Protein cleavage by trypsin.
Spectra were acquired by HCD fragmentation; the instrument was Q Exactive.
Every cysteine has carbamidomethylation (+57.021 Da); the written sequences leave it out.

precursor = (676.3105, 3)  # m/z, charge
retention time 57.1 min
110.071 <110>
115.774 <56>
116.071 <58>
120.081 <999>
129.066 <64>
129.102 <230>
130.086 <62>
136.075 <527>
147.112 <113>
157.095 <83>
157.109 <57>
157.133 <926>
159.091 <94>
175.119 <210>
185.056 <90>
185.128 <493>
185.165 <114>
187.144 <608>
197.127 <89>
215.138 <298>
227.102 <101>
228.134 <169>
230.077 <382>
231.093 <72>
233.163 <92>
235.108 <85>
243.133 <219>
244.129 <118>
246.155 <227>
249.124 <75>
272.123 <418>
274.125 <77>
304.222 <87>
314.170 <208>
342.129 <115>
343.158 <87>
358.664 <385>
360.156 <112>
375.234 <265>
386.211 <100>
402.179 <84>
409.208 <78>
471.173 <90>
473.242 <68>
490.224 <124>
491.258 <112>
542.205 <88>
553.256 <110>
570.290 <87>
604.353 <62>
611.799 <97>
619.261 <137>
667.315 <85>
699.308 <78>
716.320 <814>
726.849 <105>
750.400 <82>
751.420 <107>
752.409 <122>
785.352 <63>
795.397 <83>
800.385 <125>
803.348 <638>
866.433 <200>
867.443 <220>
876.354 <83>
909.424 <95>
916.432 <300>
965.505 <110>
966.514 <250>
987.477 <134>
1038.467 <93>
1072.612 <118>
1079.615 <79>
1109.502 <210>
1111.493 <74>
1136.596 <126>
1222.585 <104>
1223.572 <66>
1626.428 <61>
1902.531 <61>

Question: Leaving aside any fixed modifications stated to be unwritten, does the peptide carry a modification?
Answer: None to report.

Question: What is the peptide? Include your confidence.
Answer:
1) DNLNICYFALSPEDEAR: 0.99

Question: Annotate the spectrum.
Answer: y1 = 175.119 | y2 = 246.155 | y4 = 490.224 | y5 = 619.261 | y6 = 716.320 | y6^2+ = 358.664 | y7 = 803.348 | y7^2+ = 402.179 | y8 = 916.432 | y9 = 987.477 | b2 = 230.077 | b3 = 343.158 | b5 = 570.290 | b9 = 1111.493 | y1-H2O = 157.109 | y7-H2O = 785.352 | b5-NH3 = 553.256 | b7-NH3 = 876.354 | int PED = 342.129 | int PEDE = 471.173 | int CYFA = 542.205 | immonium F = 120.081 | immonium Y = 136.075

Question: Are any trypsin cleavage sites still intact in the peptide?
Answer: No.

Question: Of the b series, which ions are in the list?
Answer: b2, b3, b5 and b9.